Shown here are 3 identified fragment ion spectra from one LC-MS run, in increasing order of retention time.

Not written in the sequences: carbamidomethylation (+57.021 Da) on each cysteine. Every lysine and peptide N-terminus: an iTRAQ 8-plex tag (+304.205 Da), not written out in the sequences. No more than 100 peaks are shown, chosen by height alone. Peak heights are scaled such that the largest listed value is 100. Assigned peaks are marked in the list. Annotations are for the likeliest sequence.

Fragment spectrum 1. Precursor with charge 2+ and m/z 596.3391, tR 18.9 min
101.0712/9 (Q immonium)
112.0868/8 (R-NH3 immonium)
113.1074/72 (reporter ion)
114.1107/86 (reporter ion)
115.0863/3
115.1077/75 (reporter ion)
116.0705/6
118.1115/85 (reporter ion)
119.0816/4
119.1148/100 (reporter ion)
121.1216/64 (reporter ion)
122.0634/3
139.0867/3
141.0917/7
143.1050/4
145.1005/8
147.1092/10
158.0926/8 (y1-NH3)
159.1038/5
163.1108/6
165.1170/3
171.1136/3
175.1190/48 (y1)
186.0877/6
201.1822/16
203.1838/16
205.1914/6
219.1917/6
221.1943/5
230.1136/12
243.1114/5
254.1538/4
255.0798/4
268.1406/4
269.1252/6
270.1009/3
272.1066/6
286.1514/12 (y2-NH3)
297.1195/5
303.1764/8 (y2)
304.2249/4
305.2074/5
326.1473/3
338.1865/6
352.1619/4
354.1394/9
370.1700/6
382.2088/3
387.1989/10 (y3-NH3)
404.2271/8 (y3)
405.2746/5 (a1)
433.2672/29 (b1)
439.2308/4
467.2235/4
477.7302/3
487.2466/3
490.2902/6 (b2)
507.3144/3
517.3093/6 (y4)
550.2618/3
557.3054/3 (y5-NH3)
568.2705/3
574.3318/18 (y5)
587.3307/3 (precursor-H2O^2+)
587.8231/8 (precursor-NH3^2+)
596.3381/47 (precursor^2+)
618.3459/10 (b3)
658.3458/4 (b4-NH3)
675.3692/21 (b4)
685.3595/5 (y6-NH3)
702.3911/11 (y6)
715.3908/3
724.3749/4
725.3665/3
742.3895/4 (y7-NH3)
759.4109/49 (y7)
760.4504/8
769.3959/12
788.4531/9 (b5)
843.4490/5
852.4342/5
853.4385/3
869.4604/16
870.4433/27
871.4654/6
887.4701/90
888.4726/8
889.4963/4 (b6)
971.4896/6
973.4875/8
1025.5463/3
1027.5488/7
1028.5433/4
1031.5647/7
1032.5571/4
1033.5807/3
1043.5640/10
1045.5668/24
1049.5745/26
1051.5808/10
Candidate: QGQGLTQR
Certainty: secure, 99%
Other candidates: none
PTMs: only the fixed ones; Intensity explained: 61%; Measured neutral mass: 1190.664 Da; Order not shown by the fragments: none

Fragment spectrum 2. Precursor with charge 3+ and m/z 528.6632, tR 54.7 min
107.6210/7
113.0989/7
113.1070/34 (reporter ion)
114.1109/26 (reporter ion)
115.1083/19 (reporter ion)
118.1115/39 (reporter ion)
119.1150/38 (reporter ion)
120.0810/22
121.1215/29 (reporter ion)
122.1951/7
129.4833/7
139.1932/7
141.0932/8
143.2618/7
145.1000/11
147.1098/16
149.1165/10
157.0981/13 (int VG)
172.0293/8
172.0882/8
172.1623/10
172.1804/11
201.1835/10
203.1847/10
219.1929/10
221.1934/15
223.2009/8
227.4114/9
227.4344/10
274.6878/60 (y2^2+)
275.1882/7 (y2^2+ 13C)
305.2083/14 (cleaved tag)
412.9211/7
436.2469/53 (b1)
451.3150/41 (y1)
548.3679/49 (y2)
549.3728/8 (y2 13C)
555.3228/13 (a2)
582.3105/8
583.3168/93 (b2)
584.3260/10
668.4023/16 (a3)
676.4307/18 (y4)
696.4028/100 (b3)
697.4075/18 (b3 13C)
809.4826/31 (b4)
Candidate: MFLLVGAPK
Certainty: secure, 99%
Other candidates: none
PTMs: only the fixed ones; Intensity explained: 75%; Measured neutral mass: 1582.968 Da; Order not shown by the fragments: G6-A7

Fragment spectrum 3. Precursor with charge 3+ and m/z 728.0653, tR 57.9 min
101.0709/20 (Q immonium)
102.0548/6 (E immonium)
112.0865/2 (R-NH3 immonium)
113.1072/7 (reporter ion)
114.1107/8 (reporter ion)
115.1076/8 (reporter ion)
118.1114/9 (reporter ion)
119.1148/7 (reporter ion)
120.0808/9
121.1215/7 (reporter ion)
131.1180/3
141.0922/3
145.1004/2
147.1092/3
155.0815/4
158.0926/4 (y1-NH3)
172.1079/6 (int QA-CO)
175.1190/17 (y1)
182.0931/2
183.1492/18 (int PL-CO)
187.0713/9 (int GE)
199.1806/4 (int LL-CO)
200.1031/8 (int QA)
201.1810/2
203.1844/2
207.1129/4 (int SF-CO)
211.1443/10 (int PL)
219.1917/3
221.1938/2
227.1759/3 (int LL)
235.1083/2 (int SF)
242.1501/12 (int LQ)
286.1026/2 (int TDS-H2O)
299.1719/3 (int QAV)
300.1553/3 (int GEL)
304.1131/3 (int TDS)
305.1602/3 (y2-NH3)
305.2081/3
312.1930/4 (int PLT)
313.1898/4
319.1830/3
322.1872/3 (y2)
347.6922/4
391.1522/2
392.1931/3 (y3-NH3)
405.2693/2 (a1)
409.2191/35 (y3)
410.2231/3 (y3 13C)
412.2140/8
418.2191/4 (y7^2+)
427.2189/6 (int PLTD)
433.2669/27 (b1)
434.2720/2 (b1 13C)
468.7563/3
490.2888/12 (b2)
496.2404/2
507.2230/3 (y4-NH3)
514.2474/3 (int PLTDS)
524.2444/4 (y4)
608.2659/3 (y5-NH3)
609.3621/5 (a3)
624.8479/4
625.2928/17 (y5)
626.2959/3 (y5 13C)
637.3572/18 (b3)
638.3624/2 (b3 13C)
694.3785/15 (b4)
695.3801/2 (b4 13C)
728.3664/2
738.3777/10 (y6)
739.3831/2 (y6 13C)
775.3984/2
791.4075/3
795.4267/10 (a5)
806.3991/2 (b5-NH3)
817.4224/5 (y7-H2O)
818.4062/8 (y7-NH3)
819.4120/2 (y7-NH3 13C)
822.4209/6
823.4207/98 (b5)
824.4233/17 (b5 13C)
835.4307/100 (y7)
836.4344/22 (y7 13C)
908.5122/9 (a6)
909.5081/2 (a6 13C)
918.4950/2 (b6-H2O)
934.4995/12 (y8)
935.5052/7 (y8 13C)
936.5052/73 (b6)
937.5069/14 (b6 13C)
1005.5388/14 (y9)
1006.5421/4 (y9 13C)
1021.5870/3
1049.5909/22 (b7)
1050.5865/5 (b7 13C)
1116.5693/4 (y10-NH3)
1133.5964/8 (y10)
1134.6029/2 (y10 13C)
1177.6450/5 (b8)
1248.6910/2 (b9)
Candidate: QGFGELLQAVPLTDSFR
Certainty: secure, 99%
Other candidates: none
PTMs: only the fixed ones; Intensity explained: 90%; Measured neutral mass: 2181.174 Da; Order not shown by the fragments: none

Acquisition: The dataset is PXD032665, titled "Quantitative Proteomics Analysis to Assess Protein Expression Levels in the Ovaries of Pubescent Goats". The sample derives from Capra hircus. Sample conditions: strain: Anhui white goat; material: ovary; itraq mix: prepubertal and pubertal ovaries. Proteins were subjected to digestion with trypsin. Acquired on Q Exactive HF.